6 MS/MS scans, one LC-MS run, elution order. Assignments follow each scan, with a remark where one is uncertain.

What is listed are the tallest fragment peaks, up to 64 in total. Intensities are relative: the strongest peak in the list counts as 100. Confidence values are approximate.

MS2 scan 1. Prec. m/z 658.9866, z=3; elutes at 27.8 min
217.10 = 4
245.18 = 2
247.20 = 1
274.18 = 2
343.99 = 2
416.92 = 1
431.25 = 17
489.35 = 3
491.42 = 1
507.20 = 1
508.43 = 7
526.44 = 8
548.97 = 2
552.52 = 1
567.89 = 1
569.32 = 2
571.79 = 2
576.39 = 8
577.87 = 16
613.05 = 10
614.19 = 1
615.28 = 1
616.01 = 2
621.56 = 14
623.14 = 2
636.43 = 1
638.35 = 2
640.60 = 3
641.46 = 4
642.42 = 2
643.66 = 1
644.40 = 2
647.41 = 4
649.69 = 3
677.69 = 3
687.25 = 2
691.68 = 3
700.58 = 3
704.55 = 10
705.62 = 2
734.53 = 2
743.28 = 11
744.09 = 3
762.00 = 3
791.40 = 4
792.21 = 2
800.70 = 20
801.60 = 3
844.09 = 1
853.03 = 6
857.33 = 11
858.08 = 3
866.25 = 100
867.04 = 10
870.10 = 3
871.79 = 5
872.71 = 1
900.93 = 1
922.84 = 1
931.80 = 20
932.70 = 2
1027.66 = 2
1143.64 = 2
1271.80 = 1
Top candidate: IMMDMEKYTKQSSINR (confidence 99%)
Peak assignments: 489.35: y4, 576.39: y5, 704.55: y6, 548.97: y9 2+, 613.05: y10 2+, 677.69: y11 2+, 743.28: y12 2+, 800.70: y13 2+, 866.25: y14 2+, 577.87: y14 3+, 931.80: y15 2+, 621.56: y15 3+, 700.58: b11 2+, 791.40: y13-H2O 2+, 431.25: b7-H2O 2+, 217.10: a2, 857.33: y14-H2O 2+ or y14-NH3 2+, 705.62: y6 M+1

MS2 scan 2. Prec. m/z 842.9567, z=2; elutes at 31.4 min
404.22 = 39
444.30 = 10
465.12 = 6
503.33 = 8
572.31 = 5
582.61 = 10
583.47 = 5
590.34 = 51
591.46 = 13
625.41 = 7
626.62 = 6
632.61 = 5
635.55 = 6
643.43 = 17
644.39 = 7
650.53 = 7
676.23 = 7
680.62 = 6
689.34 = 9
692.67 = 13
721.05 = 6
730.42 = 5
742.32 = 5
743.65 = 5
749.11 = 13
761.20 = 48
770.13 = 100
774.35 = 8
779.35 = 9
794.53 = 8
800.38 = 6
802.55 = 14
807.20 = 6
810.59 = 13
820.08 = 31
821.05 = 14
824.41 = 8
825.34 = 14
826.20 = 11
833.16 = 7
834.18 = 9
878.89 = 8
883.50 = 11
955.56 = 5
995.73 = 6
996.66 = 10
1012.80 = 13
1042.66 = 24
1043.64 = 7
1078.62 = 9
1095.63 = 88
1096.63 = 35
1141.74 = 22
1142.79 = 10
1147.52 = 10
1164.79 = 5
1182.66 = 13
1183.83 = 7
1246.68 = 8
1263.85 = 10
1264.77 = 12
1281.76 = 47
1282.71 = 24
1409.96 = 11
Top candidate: GMINKVSH(ox)LVSVKEQ (confidence 99%)
Peak assignments: 404.22: y3, 503.33: y4, 590.34: y5, 689.34: y6, 802.55: y7, 955.56: y8, 1042.66: y9, 1141.74: y10, 635.55: y11 2+, 692.67: y12 2+, 749.11: y13 2+, 643.43: b6, 730.42: b7, 883.50: b8, 996.66: b9, 1095.63: b10, 1182.66: b11, 1281.76: b12, 1409.96: b13, 770.13: b14 2+, 572.31: y5-H2O, 625.41: b6-H2O, 1078.62: b10-NH3, 1164.79: b11-H2O, 1264.77: b12-NH3, 834.18: prec-H2O 2+, 591.46: y5 M+1, 644.39: b6 M+1, 1043.64: y9 M+1, 1096.63: b10 M+1, 1142.79: y10 M+1, 1183.83: b11 M+1, 1282.71: b12 M+1

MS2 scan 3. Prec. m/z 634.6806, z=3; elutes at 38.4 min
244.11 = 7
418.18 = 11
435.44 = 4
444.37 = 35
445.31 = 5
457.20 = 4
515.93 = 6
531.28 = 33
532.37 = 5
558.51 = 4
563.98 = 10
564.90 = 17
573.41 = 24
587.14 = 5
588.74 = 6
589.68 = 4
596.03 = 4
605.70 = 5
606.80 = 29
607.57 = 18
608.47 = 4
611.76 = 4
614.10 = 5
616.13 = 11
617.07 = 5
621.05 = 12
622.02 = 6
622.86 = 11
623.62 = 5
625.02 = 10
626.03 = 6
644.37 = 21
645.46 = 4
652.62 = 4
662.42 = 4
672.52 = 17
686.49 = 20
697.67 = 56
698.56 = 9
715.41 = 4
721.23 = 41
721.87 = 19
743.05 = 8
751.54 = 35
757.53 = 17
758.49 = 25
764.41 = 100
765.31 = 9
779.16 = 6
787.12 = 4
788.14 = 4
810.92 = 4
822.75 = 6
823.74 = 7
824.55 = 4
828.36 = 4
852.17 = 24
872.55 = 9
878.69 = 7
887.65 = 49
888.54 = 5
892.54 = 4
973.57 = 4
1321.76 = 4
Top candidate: KAMLRDLTTDLIINER (confidence 99%)
Peak assignments: 418.18: y3, 531.28: y4, 644.37: y5, 757.53: y6, 872.55: y7, 973.57: y8, 852.17: y14 2+, 887.65: y15 2+, 444.37: b4, 715.41: b6, 828.36: b7, 515.93: b9 2+, 573.41: b10 2+, 686.49: b12 2+, 743.05: b13 2+, 621.05: b11-H2O 2+, 445.31: b4 M+1, 532.37: y4 M+1, 645.46: y5 M+1

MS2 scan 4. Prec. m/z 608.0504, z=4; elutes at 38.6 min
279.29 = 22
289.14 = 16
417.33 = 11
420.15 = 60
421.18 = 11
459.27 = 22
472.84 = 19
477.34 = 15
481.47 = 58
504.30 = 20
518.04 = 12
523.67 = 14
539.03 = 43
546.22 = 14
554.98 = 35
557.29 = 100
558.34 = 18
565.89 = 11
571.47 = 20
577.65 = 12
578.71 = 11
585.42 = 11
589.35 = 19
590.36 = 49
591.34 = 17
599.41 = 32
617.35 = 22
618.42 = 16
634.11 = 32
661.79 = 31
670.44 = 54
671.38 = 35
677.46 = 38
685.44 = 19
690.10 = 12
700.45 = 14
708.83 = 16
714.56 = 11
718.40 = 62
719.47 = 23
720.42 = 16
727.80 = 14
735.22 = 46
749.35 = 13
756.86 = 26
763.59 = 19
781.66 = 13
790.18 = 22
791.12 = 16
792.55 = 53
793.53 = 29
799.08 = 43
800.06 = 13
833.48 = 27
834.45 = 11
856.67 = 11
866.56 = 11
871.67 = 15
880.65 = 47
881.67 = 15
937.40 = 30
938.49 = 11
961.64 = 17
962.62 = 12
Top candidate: RFTVLTKDDSSAFGAYLHMGGR (confidence 99%)
Peak assignments: 289.14: y3, 420.15: y4, 557.29: y5, 279.29: y5 2+, 670.44: y6, 833.48: y7, 554.98: y10 2+, 590.36: y11 2+, 634.11: y12 2+, 677.46: y13 2+, 792.55: y15 2+, 856.67: y16 2+, 504.30: b4, 617.35: b5, 718.40: b6, 961.64: b8, 539.03: b9 2+, 661.79: b12 2+, 763.59: b14 2+, 799.08: b15 2+, 880.65: b16 2+, 599.41: b5-H2O, 700.45: b6-H2O, 589.35: a5, 481.47: b8 2+ or y9 2+, 735.22: b13 2+ or y14 2+, 421.18: y4 M+1, 558.34: y5 M+1, 719.47: b6 M+1, 834.45: y7 M+1, 962.62: b8 M+1

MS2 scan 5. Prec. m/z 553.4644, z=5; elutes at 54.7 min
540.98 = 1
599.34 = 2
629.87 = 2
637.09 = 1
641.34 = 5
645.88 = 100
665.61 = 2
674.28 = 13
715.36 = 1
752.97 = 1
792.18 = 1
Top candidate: ALGEHLFEHFIEAKEIEWDM(ox)FR (confidence 55%)
Peak assignments: -

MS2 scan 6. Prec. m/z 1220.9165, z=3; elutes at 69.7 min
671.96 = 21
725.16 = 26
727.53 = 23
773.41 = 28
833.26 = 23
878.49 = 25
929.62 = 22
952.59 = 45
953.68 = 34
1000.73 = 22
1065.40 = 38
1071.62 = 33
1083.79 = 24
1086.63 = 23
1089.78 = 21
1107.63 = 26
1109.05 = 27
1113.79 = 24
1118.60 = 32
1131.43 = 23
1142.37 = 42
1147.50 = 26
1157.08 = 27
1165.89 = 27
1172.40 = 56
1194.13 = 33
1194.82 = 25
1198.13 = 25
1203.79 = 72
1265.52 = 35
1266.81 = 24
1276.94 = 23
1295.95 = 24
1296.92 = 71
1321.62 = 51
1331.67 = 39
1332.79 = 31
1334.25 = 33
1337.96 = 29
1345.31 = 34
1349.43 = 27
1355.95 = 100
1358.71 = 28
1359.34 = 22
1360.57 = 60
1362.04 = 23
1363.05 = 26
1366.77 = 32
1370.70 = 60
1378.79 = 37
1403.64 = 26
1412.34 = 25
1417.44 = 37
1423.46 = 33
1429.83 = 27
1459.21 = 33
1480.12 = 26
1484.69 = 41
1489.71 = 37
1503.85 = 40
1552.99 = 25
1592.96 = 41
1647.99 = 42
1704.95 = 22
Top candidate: VGSAEETAALAAFLASEEASYITGQQISADGGSMKSI (confidence 90%)
Peak assignments: 952.59: y10, 1065.40: y11, 1321.62: y13, 1378.79: y14, 1592.96: y16, 878.49: y17 2+, 1086.63: y21 2+, 1165.89: y23 2+, 1295.95: y25 2+, 1366.77: y27 2+, 1423.46: y28 2+, 1459.21: y29 2+, 929.62: b10, 1071.62: b12, 1489.71: b16, 1142.37: b23 2+

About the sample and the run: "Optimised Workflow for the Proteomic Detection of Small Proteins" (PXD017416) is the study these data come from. Sample origin: Bacillus subtilis subsp. subtilis str. 168. The sample: strain: 168 trp+; material: cells (intracellular proteins); extract: Arg-C digest; method: LTQ Orbitrap Elite, CID. Acquired with CID fragmentation. MS2 resolution: low (0.5 m/z tolerance).